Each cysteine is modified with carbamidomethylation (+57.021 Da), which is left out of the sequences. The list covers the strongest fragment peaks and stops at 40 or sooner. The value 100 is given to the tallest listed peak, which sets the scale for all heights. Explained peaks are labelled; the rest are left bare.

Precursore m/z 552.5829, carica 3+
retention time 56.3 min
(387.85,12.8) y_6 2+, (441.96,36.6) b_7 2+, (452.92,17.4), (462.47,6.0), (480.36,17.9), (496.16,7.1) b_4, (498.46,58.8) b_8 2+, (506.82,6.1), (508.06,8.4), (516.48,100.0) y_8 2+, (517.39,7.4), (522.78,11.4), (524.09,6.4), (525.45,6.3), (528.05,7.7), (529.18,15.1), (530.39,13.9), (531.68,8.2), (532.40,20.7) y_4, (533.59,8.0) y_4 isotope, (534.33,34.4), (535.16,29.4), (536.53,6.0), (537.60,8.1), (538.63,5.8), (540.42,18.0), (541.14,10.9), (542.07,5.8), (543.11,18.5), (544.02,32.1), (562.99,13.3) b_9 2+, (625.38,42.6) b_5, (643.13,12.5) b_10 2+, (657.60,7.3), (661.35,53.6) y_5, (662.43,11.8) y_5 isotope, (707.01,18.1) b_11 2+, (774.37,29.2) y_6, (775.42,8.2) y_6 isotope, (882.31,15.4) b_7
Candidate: NHIMEPCIECQPK
Conf.: 0.99
Lower-ranked matches: none in contention
Mods: only the fixed ones; Theoretical neutral mass: 1654.7266 Da; Explained intensity: 59%; Protein's organism: Saccharomyces cerevisiae; Residues whose order the peaks leave open: N1-M4, P6-C7, P12-K13

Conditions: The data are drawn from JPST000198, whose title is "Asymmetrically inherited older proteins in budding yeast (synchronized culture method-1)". Organism: Saccharomyces cerevisiae. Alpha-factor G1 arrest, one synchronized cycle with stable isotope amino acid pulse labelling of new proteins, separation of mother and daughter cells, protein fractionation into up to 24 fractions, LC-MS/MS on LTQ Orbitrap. Enzyme used for proteolysis: trypsin. The mass spectrometer was LTQ Orbitrap. Low-resolution MS/MS; allow 0.5 m/z on fragment masses.